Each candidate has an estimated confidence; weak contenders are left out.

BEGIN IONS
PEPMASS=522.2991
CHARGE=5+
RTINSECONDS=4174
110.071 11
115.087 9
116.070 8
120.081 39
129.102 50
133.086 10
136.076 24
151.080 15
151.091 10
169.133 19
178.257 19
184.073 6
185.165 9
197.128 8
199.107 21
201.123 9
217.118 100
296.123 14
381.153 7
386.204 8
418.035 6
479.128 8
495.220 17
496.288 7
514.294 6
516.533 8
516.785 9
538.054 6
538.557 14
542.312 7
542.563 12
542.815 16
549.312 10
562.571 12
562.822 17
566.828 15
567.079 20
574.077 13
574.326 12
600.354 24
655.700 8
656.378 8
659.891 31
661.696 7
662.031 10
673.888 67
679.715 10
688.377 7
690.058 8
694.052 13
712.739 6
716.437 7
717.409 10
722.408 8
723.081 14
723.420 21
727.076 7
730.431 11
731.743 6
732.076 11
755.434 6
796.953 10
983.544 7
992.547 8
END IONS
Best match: KAGKEPGLQIWRVEKFDLVPVPT - 60%
Measured neutral mass: 2606.459 Da
Assigned peaks: 217.12: y2; 673.89: b12-H2O++; 120.08: b3-H2O++; 723.42: b13-H2O++; 199.11: y2-H2O; 574.33: b15+++; 796.95: b14++; 662.03: b17+++ isotope; 722.41: y7-H2O; 386.20: internal AGKE; 661.70: b17+++; 983.54: b17-NH3++; 496.29: b5-H2O; 514.29: b5

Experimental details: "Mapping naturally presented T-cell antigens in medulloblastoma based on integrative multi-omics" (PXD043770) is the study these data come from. Species of origin: Homo sapiens. Sample details: material: brain tumor tissue; clinical group: medulloblastoma; extract: HLA class II immunoprecipitation (Tü39 and L243). No protease was added before measurement. For these measurements the instrument was Orbitrap Fusion Lumos and fragmentation was done by HCD.